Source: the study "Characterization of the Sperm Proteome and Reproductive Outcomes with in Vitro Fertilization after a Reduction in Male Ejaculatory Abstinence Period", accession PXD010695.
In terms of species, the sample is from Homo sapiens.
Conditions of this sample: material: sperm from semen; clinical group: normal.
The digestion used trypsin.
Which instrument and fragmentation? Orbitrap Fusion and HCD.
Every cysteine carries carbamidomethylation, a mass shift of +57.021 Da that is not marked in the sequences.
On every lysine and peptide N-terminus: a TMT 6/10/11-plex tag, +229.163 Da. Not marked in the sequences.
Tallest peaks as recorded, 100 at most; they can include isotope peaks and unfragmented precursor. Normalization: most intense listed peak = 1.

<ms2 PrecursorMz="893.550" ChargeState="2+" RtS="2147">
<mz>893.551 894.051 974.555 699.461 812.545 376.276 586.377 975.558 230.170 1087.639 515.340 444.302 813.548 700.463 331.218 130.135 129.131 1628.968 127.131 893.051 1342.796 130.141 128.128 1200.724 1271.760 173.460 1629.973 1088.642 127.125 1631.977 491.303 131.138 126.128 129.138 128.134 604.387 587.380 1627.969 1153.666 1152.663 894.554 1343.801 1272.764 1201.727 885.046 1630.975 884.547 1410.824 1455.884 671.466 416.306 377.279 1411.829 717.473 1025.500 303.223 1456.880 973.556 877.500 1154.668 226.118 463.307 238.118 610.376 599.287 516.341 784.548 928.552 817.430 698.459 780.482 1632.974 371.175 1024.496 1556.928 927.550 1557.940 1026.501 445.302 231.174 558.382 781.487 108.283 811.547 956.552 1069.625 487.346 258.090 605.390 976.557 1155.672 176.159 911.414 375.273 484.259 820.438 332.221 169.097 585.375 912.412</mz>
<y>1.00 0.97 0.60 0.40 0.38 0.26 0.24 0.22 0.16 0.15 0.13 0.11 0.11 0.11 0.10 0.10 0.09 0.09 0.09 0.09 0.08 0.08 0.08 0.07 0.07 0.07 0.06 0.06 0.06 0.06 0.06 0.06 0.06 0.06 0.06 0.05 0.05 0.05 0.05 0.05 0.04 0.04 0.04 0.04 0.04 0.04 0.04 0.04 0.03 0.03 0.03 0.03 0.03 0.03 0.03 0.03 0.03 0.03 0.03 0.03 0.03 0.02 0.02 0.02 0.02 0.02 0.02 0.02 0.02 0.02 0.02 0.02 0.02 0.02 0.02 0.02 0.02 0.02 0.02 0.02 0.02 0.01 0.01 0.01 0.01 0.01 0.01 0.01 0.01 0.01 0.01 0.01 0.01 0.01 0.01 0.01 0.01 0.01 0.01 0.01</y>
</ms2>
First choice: TIAALLPCLLDK
Confidence: 99%
Modified residues: only the fixed ones
Formula: C76[13C]8H146N16[15N]2O21S
Organism: Homo sapiens
Peak labels: prec²⁺ at 893.55; prec²⁺ M+1 at 894.05; y6 at 974.56; b5 at 699.46; b6 at 812.55; y1 at 376.28; b4 at 586.38; y6 M+1 at 975.56; cleaved tag at 230.17; y7 at 1087.64; b3 at 515.34; b2 at 444.30; b6 M+1 at 813.55; b5 M+1 at 700.46; b1 at 331.22; reporter at 130.14; reporter at 129.13; reporter at 127.13; y10 at 1342.80; reporter at 130.14; reporter at 128.13; y8 at 1200.72; y9 at 1271.76; y7 M+1 at 1088.64; reporter at 127.13; y2 at 491.30; reporter at 131.14; reporter at 126.13; reporter at 129.14; reporter at 128.13; y3 at 604.39; b4 M+1 at 587.38; prec²⁺ M+2 at 894.55; y10 M+1 at 1343.80; y9 M+1 at 1272.76; y8 M+1 at 1201.73; prec-H2O²⁺ M+1 at 885.05; prec-H2O²⁺ at 884.55; b11 at 1410.82; y11 at 1455.88; a5 at 671.47; a2 at 416.31; y1 M+1 at 377.28; b11 M+1 at 1411.83; y4 at 717.47; a1 at 303.22; y11 M+1 at 1456.88; y5 at 877.50; int. PCLLD at 599.29; b3 M+1 at 516.34; a6 at 784.55; int. LPC at 371.18; b2 M+1 at 445.30; cleaved tag M+1 at 231.17; a4 at 558.38; y6-H2O at 956.55; b8 at 1069.63; a3 at 487.35; int. PC at 258.09; y3 M+1 at 605.39; y6 M+2 at 976.56; int. LLPC at 484.26; b1 M+1 at 332.22